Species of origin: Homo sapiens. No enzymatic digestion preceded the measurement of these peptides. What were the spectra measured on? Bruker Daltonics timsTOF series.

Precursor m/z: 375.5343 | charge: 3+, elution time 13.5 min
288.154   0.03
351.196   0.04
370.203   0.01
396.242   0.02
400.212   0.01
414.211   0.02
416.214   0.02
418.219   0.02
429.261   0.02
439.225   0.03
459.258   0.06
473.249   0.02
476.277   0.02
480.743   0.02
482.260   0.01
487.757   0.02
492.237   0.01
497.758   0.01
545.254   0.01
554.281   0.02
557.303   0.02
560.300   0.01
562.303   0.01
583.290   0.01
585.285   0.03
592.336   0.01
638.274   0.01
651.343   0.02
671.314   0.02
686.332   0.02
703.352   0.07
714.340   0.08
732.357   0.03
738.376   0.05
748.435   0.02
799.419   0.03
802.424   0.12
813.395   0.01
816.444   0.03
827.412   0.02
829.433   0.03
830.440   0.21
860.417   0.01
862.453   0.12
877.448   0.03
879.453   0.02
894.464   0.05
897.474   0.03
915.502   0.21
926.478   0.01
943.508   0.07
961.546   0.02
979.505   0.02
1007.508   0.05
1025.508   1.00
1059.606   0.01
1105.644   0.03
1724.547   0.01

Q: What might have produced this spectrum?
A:
* VMRSARELY 99%

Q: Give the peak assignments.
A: 351.196 b6(2+), 439.225 y7-NH3(2+), 562.303 y4-H2O, 651.343 y5, 738.376 y6, 813.395 b7-NH3, 877.448 y7-NH3, 894.464 y7, 926.478 b8-NH3, 943.508 b8, 1007.508 y8-H2O, 1025.508 y8

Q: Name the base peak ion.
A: The annotation at m/z 1025.508 is y8, which stands for the last 8 residues (MRSARELY), charge 1+.

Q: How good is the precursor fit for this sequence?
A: The computed m/z is 375.5342; the error is therefore +0.2 ppm.

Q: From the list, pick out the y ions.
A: y5, y6, y7 and y8.